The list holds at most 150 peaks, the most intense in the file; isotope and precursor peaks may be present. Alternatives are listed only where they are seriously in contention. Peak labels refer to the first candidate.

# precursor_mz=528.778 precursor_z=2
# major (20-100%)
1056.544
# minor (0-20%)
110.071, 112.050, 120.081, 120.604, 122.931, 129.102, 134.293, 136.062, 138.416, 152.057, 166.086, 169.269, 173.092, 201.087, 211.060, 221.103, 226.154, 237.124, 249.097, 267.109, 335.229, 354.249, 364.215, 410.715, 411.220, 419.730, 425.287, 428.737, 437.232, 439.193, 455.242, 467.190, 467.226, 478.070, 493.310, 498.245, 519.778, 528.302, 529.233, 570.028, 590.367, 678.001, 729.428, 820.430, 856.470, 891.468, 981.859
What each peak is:
| m/z | ion |
|---|---|
| 166.086 | y1 +F |
| 237.124 | y2 +A |
| 493.310 | y4 +KK |
| 590.367 | y5 +P |
| 364.215 | y6++ +H |
| 856.470 | y7 +E |
| 428.737 | y7++ |
| 201.087 | b2 +AE |
| 467.190 | b4 +EH |
| 820.430 | b7 +PKK |
| 410.715 | b7++ |
| 891.468 | b8 +A |
| 419.730 | y7-H2O++ |
| 437.232 | b8-H2O++ |
| 173.092 | a2 |
| 439.193 | a4 |
| 519.778 | precursor-H2O++ |
| 1056.544 | precursor |
| 354.249 | int. PKK |
| 425.287 | int. PKKA |
| 110.071 | imm. H |
| 120.081 | imm. F |
Putative peptide: AEEHPKKAF, firm
Taxon: Homo sapiens

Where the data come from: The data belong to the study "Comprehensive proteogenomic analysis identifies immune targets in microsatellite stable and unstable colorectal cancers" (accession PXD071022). The sample was prepared from Homo sapiens. Conditions of this sample: material: primary tumor tissue (rectum); clinical group: rectum adenocarcinoma; extract: HLA class I peptides (W6/32 immunoprecipitation). Was there a digestion step? No, the peptides were measured without protease treatment. Acquisition instrument: Orbitrap Ascend.